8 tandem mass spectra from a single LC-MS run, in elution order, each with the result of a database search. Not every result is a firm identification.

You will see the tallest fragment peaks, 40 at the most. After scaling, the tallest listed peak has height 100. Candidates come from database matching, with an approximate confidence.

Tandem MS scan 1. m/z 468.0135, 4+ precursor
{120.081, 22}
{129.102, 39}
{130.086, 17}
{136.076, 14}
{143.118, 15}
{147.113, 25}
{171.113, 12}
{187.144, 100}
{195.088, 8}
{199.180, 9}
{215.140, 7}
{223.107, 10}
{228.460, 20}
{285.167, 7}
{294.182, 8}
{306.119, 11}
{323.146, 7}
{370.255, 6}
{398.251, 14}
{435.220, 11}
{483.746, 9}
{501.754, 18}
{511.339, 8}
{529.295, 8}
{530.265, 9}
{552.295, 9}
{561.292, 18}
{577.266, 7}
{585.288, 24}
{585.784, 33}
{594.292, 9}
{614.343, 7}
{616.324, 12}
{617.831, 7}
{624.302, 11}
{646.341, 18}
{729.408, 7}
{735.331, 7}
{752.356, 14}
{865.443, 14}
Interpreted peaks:
mz,ion
120.081,imm. F
129.102,y1-H2O
130.086,y1-NH3
147.113,y1
285.167,b2
370.255,a3
398.251,b3
511.339,b4
Top hit: RQIILSHFEDKQVQK
Chance of being right: 0.90
Mods: none | Chemical formula: C83H137N25O24 | Bond coverage: 4 of 14 | From protein: Bifunctional 3'-5' exonuclease/ATP-dependent helicase WRN (WRN, Q14191) | Observed mass: 1868.025 Da

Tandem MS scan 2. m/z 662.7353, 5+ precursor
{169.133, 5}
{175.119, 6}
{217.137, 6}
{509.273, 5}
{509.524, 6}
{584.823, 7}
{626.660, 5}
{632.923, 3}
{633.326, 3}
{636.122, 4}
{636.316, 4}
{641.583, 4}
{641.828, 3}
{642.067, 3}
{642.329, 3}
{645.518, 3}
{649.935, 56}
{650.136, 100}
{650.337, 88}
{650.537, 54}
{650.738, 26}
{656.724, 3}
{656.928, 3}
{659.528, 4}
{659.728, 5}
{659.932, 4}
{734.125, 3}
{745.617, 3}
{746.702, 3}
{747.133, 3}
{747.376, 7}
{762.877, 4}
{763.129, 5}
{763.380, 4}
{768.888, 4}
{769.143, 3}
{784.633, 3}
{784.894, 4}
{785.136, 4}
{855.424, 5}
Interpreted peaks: no ion series assigned
Top hit: no confident match
Observed mass: 3308.640 Da

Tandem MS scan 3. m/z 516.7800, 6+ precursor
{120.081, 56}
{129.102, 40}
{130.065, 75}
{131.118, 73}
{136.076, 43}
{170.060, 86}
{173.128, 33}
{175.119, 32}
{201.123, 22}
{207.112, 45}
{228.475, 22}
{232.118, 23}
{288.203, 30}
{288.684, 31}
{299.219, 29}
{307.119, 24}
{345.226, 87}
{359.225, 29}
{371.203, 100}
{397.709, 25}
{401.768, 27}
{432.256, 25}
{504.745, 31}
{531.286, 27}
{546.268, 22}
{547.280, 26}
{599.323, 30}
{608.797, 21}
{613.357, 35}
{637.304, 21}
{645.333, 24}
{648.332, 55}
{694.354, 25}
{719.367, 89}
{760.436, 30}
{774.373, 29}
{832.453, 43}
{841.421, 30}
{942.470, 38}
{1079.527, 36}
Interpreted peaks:
mz,ion
120.081,b2-NH3++
175.119,y1
371.203,b3
504.745,y8++
546.268,y4
645.333,y5
774.373,y6
Top hit: VRDPREPKPNPPVLHIIEPHEVEQNR
Chance of being right: 0.60
Observed mass: 3094.636 Da
Likely interfering peptide: HGKAPILIATDVASR [z=3] - y4 432.256, y5 547.280, y6 648.332, y7 719.367, y8 832.453

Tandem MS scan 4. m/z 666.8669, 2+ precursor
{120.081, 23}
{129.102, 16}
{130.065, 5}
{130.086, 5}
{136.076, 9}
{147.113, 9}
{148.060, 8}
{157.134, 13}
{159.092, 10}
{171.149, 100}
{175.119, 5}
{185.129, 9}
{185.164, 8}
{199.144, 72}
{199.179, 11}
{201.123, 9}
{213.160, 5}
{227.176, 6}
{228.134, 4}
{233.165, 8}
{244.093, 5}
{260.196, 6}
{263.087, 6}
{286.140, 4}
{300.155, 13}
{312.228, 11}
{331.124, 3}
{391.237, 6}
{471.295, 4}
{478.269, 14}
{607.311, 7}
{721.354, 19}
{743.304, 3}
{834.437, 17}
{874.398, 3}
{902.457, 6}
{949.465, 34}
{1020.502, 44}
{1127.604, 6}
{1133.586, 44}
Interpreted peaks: no ion series assigned
Top hit: no confident match
Observed mass: 1331.719 Da

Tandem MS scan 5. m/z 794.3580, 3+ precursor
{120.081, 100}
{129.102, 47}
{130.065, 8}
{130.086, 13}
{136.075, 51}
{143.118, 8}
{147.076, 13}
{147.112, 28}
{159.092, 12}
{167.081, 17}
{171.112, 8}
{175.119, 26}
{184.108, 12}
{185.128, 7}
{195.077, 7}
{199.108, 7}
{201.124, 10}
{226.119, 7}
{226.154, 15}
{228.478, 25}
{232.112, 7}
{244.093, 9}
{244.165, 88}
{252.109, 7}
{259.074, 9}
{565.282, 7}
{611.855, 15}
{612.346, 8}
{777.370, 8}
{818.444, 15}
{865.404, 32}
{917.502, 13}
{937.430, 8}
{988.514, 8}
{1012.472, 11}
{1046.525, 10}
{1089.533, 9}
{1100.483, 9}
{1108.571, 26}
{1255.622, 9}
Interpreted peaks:
mz,ion
120.081,imm. F
129.102,y1-H2O
130.086,y1-NH3
147.112,y1
226.154,y2-H2O
244.165,y2
259.074,b2-NH3
1108.571,y9
1255.622,y10
Top hit: QM(ox)FGNADMNTFPTFKFEDPK
Chance of being right: 0.50
Other possibilities: QMFGNADM(ox)NTFPTFKFEDPK (0.10)
Observed mass: 2380.052 Da

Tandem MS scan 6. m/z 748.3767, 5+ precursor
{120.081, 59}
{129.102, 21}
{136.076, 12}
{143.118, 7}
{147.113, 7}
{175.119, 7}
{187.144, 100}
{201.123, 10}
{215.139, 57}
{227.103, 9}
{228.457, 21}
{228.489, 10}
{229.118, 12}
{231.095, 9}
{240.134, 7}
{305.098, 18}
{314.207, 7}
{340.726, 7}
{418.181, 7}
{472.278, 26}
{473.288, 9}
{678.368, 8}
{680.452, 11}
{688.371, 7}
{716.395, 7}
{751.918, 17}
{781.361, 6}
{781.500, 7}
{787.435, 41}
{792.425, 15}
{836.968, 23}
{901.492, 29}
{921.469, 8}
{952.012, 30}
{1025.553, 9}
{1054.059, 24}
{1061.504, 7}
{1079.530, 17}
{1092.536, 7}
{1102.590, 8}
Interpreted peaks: no ion series assigned
Top hit: no peptide assigned
Observed mass: 3736.847 Da

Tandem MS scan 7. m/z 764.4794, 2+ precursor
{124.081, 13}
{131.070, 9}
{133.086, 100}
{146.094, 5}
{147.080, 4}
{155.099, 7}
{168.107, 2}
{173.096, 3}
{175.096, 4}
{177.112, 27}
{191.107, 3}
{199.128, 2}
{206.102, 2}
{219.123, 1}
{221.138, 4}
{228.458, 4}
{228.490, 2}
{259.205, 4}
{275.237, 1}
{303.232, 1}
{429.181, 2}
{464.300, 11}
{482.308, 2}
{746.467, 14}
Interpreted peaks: no ion series assigned
Top hit: unassigned
Observed mass: 1526.944 Da

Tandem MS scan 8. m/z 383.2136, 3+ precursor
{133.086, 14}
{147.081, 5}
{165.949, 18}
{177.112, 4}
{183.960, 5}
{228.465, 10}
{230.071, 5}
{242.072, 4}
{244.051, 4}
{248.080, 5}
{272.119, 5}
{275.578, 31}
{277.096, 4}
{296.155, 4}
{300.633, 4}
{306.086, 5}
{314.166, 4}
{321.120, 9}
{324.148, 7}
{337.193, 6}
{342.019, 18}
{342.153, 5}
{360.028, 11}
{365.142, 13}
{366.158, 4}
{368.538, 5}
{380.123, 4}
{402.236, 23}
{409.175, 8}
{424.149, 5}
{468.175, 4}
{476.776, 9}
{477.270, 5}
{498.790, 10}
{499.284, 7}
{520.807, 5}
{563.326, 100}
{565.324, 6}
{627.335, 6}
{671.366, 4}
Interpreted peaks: no ion series assigned
Top hit: none found
Observed mass: 1146.619 Da

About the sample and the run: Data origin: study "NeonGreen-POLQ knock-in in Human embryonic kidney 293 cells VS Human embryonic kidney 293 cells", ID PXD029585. Sampled organism(s): Homo sapiens. The sample: strain: HEK-293T; material: nuclear extract; extract: mNeonGreen-Trap immunoprecipitation. Protease: trypsin. Acquired on Orbitrap Exploris 480 with HCD.